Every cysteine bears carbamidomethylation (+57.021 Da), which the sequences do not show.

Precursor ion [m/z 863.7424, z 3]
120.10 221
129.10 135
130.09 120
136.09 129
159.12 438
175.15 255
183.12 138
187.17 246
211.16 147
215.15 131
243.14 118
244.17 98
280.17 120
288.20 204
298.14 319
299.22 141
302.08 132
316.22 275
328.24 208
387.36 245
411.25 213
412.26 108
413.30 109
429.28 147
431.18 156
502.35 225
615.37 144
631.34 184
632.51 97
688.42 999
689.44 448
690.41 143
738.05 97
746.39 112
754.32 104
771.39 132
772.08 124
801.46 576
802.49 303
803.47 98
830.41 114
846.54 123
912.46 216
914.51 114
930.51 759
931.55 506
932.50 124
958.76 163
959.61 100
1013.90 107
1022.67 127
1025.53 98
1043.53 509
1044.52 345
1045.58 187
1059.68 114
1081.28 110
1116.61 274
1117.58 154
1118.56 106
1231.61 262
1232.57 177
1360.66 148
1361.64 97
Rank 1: [Acetyl]-ATTLEDKEIWEDGEELGEDVLR
Confidence in the match: high
Mods: acetylation on the N-terminus
Precursor mass error: -2.9 ppm
Intensity explained: 61%
Bonds covered: 14 of 21
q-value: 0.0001
Protein: AAA+ ATPase domain-containing protein (A0A913XG45)
Location: 2-23
Protein's organism: Exaiptasia diaphana
Measured neutral mass: 2588.205 Da
Order not fixed by the main ion series: A1-T2, E5-I9, E14-L16
Interpreted peaks:
159.12  imm. W
175.15  y1+
187.17  a2+
215.15  b2+
288.20  y2+
298.14  b3-H2O+
316.22  b3+
387.36  y3+
411.25  b4-H2O+
429.28  b4+
502.35  y4+
615.37  b10++
631.34  y5+
632.51  y5+ isotope
688.42  y6+
689.44  y6+ isotope
801.46  y7+ or b7+
830.41  y14++ or b14++
912.46  b8-H2O+ or y8-H2O+
930.51  y8+ or b8+
1025.53  b9-H2O+
1043.53  b9+
1059.68  y9+
1081.28  y18++
1116.61  y10+
1117.58  y10+ isotope
1231.61  y11+
1232.57  y11+ isotope
1360.66  y12+
1361.64  y12+ isotope

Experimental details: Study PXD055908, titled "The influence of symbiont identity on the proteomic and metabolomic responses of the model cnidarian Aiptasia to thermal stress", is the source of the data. Source organism: Exaiptasia diaphana. Sample conditions: material: host tissue fraction (symbionts removed). For digestion, trypsin was used. The instrument in this experiment was Orbitrap Fusion Lumos; ions were fragmented by HCD. Fragment tolerance: 0.5 m/z.